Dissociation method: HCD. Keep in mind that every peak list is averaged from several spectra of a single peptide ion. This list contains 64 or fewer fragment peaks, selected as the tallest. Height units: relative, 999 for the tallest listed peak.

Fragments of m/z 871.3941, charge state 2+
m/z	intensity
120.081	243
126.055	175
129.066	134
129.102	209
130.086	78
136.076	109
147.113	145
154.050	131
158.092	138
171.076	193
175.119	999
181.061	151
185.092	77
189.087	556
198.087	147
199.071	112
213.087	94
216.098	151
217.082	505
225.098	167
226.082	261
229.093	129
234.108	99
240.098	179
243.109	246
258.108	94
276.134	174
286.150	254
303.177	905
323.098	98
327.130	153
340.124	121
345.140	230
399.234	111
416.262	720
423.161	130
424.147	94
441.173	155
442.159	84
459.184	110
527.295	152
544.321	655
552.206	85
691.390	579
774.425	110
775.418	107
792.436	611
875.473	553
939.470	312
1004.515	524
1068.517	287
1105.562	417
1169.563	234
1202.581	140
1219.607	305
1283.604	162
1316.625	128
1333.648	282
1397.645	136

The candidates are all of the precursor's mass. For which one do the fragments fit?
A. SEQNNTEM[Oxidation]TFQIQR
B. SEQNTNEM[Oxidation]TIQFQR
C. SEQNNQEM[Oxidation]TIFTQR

The answer is A.

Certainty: confident
Assignments:
- 120.08: imm. F
- 158.09: y1-NH3
- 175.12: y1
- 189.09: a2
- 198.09: internal NT-H2O
- 199.07: b2-H2O
- 216.10: internal NT
- 217.08: b2
- 229.09: internal NN
- 240.10: internal EQ-H2O
- 243.11: internal QN
- 258.11: internal EQ
- 276.13: internal FQ
- 286.15: y2-NH3
- 303.18: y2
- 327.13: b3-H2O
- 345.14: b3
- 399.23: y3-NH3
- 416.26: y3
- 441.17: b4-H2O
- 442.16: b4-NH3
- 459.18: b4
- 527.30: y4-NH3
- 544.32: y4
- 691.39: y5
- 774.43: y6-H2O
- 775.42: y6-H2O iso1
- 792.44: y6
- 875.47: y7-CH4SO
- 939.47: y7
- 1004.52: y8-CH4SO
- 1068.52: y8
- 1105.56: y9-CH4SO
- 1169.56: y9
- 1219.61: y10-CH4SO
- 1283.60: y10
- 1333.65: y11-CH4SO
- 1397.65: y11